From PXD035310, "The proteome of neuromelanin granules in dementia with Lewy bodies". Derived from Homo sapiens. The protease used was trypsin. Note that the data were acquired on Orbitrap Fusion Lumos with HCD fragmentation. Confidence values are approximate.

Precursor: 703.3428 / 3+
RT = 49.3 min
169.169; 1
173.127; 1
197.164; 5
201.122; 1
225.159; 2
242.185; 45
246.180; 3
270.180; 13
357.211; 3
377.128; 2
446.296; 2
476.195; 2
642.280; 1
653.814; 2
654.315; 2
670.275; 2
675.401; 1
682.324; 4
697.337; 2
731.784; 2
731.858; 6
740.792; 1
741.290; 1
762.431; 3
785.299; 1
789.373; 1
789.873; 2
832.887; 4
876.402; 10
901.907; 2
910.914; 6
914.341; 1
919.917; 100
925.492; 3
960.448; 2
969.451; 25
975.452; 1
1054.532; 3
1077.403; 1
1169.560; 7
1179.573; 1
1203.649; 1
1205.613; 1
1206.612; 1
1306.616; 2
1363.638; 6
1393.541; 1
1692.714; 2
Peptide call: (cam)-IVSSSDVGHDEYSTQSLVK, probability 80%
Neutral mass: 2107.007 Da
Interpreted peaks:
internal SL-CO: 173.13
internal SL: 201.12
a2: 242.19
y2: 246.18
b2: 270.18
b3: 357.21
internal SSSD: 377.13
y4: 446.30
y11(2+): 653.81
y11(2+) iso1: 654.32
y6: 675.40
y12(2+): 682.32
prec-H2O(3+): 697.34
y13(2+): 731.86
y7: 762.43
y14(2+): 789.37
y15(2+): 832.89
y16(2+): 876.40
y17-H2O(2+): 910.91
y17(2+): 919.92
y8: 925.49
y18-H2O(2+): 960.45
y18(2+): 969.45
y9: 1054.53
y10: 1169.56
y11: 1306.62
y12: 1363.64